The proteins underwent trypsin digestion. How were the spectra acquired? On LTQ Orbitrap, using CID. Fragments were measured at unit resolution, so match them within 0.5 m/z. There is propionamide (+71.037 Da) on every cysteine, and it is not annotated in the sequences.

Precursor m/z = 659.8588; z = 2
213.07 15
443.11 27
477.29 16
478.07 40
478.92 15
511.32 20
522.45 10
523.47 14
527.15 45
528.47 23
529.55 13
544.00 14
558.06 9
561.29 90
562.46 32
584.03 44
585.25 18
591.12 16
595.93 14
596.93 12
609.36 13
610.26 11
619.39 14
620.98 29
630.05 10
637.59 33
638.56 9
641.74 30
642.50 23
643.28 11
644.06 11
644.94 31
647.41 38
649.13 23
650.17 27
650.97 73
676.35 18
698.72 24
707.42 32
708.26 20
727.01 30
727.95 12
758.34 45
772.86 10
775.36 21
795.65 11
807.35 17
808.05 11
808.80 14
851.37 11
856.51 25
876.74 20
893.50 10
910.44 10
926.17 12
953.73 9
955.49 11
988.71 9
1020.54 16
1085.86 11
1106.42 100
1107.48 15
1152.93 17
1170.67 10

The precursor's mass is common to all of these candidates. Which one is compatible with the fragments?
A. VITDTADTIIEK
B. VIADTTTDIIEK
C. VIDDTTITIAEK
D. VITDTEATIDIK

Answer: C (VIDDTTITIAEK). Matching b and y ions: 3 for A, 3 for B, 10 for C and 3 for D.

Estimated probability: 99%
Annotation:
y5 561.29
y7 775.36
y10 1106.42
b2 213.07
b4 443.11
b7 758.34
precursor-H2O²⁺ 650.97
y5 M+1 562.46
y10 M+1 1107.48